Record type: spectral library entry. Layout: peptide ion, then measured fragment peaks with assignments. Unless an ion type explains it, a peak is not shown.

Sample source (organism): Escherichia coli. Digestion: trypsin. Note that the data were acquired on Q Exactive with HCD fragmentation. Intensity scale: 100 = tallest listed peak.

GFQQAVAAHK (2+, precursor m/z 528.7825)
(84.045,35) = Imm-Q-NH3
(84.081,17) = Imm-K-NH3
(101.071,72) = Imm-Q
(110.071,48) = Imm-H
(120.081,73) = Imm-F
(129.102,14) = y1-H2O
(130.086,9) = y1-NH3
(143.118,3) = int. AV-CO
(147.113,14) = y1
(171.113,4) = int. AV
(177.102,100) = a2
(205.097,22) = b2
(209.103,11) = int. AH
(257.124,10) = int. QQ
(266.161,22) = y2-H2O
(276.133,6) = int. FQ
(280.140,10) = int. AAH
(284.171,36) = y2
(333.155,8) = b3
(355.208,16) = y3
(379.209,4) = int. VAAH
(408.236,3) = y4-H2O
(409.219,8) = y4-NH3
(418.228,10) = y8-NH3 2+
(426.245,27) = y4
(525.314,16) = y5
(596.351,28) = y6
(707.383,13) = y7-NH3
(724.409,9) = y7
(835.442,7) = y8-NH3
(852.467,4) = y8
Probability correct: 99%

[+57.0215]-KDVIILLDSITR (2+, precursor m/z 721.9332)
(158.092,9) = y1-NH3
(175.119,51) = y1
(183.113,7) = int. SI-H2O
(185.165,8) = int. VI-CO
(186.123,77) = b1
(199.180,9) = int. II-CO
(201.123,9) = int. SI
(213.159,8) = int. VI
(215.102,9) = int. DV
(215.138,7) = int. IT
(227.175,11) = int. II
(259.140,18) = y2-NH3
(276.167,9) = y2
(283.140,14) = b2-H2O
(284.124,29) = b2-NH3
(301.150,59) = b2
(328.186,15) = int. DVI
(372.225,13) = a3
(383.191,14) = b3-NH3
(400.219,27) = b3
(441.272,9) = int. DVII
(476.282,100) = y4
(485.308,13) = a4
(513.303,13) = b4
(591.308,23) = y5
(598.394,7) = a5
(626.387,9) = b5
(704.393,42) = y6
(817.478,74) = y7
(930.561,99) = y8
(1043.646,77) = y9
(1142.714,56) = y10
(1257.741,58) = y11
Probability correct: 90%